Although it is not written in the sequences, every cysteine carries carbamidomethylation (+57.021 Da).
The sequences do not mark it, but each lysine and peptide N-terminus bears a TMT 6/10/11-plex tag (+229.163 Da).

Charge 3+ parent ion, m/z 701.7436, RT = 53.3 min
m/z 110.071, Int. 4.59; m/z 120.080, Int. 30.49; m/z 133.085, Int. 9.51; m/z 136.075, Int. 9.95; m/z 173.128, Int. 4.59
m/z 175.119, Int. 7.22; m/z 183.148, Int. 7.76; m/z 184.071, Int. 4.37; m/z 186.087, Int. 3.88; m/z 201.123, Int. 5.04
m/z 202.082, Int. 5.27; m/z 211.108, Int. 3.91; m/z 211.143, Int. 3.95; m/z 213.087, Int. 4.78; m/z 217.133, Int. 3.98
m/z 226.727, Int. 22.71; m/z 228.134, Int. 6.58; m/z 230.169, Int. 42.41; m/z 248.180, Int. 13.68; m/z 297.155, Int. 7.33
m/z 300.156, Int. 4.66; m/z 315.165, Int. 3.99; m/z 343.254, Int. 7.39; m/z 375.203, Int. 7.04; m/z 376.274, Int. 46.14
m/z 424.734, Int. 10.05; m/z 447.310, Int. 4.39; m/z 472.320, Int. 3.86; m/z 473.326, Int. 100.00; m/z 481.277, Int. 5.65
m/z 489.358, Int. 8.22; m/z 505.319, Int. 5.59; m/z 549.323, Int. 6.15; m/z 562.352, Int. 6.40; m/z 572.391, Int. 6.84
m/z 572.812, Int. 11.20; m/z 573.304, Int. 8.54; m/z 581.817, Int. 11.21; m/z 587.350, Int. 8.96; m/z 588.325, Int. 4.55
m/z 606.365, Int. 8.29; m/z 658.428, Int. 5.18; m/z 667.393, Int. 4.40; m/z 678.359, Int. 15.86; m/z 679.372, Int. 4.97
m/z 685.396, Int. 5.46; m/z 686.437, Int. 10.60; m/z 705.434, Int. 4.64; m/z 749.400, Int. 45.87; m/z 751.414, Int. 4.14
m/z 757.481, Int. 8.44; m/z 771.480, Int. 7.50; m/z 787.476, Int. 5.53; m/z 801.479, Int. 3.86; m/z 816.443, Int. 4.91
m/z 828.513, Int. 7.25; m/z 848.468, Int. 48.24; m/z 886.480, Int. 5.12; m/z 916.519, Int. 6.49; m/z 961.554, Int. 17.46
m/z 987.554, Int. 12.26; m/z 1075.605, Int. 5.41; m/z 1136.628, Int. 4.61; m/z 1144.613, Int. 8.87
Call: GYVEAVLNSLAANVPK, probability 99%
Formula: C90[13C]8H161N21[15N]2O27 | Calculated monoisotopic mass: 2102.2141 Da | Bond coverage: 12 of 15 | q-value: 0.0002
Annotation: 473.326 (y2), 848.468 (b6), 376.274 (y1), 749.400 (b5), 230.169 (cleaved tag), 961.554 (b7), 678.359 (b4), 686.437 (y4), 136.075 (imm. Y), 1144.613 (b9-H2O), 757.481 (y5), 297.155 (int. LNS-H2O), 828.513 (y6), 572.391 (y3), 228.134 (int. LN), 549.323 (b3), 1075.605 (b8), 202.082 (int. NS), 201.123 (int. SL), 679.372 (b4 isotope), 300.156 (int. VEA), 173.128 (int. SL-CO), 184.071 (int. NS-H2O), 315.165 (int. LNS), 186.087 (int. AN)

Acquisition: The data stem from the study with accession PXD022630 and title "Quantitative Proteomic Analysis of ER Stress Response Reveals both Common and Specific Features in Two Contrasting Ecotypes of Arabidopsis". Species sampled: Arabidopsis thaliana. Sample details: material: whole seedlings. The sample was digested using trypsin. The mass spectrometer used was Q Exactive, with HCD as the fragmentation method.